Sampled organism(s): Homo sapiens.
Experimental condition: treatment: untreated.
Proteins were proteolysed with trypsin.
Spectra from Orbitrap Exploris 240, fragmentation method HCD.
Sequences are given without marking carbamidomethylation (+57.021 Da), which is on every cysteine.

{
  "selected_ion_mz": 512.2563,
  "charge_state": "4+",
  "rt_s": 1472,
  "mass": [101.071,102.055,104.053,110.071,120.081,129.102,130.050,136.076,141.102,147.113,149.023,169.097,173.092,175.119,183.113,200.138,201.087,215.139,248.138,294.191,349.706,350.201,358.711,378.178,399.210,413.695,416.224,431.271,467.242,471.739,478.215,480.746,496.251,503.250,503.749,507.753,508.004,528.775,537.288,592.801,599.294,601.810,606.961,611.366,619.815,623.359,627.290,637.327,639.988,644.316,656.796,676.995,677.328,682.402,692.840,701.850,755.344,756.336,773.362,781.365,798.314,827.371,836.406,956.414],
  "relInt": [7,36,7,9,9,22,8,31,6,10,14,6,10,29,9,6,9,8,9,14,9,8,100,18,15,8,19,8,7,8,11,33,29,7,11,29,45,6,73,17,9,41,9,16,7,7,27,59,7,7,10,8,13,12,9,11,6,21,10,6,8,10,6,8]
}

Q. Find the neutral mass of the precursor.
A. 2044.996 Da, i.e. (m/z − 1.00728) × 4.

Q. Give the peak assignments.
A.
m/z 175.119: y1+
m/z 431.271: y3+
m/z 294.191: y4++
m/z 358.711: y5++
m/z 416.224: y6++
m/z 480.746: y7++
m/z 537.288: y8++
m/z 601.810: y9++
m/z 637.327: y10++
m/z 701.850: y11++
m/z 606.961: y14+++
m/z 639.988: y15+++
m/z 644.316: b5+
m/z 773.362: b6+
m/z 349.706: y5-H2O++
m/z 350.201: y5-NH3++
m/z 471.739: y7-H2O++
m/z 528.775: y8-NH3++
m/z 592.801: y9-H2O++
m/z 692.840: y11-H2O++
m/z 496.251: b4-NH3+
m/z 248.138: b4-H2O++
m/z 627.290: b5-NH3+
m/z 755.344: b6-H2O+
m/z 756.336: b6-NH3+
m/z 378.178: b6-H2O++
m/z 827.371: b7-NH3+
m/z 413.695: b7-H2O++
m/z 956.414: b8-NH3+
m/z 478.215: b8-H2O++
m/z 656.796: b11-H2O++
m/z 101.071: a1+
m/z 200.138: a2+
m/z 507.753: p-H2O++++
m/z 508.004: p-NH3++++
m/z 173.092: EA-CO internal
m/z 201.087: EA internal
m/z 102.055: immonium E
m/z 104.053: immonium M

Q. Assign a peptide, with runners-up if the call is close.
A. QVREMEAELEDERKQR - confident, 99%